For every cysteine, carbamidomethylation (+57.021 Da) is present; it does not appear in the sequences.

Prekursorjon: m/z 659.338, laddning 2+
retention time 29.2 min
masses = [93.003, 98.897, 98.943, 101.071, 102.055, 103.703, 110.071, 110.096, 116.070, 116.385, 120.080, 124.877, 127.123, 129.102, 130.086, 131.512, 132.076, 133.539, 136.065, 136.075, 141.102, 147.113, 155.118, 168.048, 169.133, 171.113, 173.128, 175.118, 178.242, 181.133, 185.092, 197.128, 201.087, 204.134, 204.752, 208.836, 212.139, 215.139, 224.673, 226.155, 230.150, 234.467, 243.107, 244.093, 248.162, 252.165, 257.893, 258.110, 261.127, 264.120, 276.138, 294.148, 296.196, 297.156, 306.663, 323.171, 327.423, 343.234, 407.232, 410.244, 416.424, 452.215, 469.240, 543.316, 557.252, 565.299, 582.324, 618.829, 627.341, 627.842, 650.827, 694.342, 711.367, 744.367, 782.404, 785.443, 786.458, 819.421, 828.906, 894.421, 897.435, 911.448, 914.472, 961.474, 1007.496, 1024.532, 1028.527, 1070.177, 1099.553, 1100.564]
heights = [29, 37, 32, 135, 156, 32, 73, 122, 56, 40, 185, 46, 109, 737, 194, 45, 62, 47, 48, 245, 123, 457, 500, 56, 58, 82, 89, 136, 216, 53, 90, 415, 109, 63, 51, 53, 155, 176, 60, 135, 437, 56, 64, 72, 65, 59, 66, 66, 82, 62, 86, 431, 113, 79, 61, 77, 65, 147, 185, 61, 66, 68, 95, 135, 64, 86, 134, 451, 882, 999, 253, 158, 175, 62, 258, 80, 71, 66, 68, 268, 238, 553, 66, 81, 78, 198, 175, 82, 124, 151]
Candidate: [Delta:H(2)C(2)]-KANELEAEIM[Oxidation]K
Assignment confidence: 60%
Neutral mass: 1316.661 Da
What each peak is: imm(E) = 102.055, a1 = 127.123, y1-H2O = 129.102, y1-NH3 = 130.086, y1 = 147.113, b1 = 155.118, b2 = 226.155, y2-CH4SO = 230.150, y2-H2O = 276.138, y2 = 294.148, b3-NH3 = 323.171, y3-CH4SO = 343.234, y3 = 407.232, b4-NH3 = 452.215, b4 = 469.240, y5-CH4SO = 543.316, b5-NH3 = 565.299, b5 = 582.324, precursor-CH4SO 2+ = 627.341, precursor-CH4SO 2+ isotope = 627.842, precursor-NH3 2+ = 650.827, b6-NH3 = 694.342, b6 = 711.367, b7 = 782.404, y7-CH4SO = 785.443, b8-NH3 = 894.421, b8 = 911.448, b9-NH3 = 1007.496, b9 = 1024.532, y9-CH4SO = 1028.527

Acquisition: The material is from Prevotella intermedia ATCC 25611 = DSM 20706. Recorded for this sample: strain: ATCC 25611; medium: brain-heart infusion and tryptic soy broth with hemin, vitamin K and cysteine; time: 24 h growth. enzyme=trypsin. Acquisition was done on Orbitrap Fusion Lumos.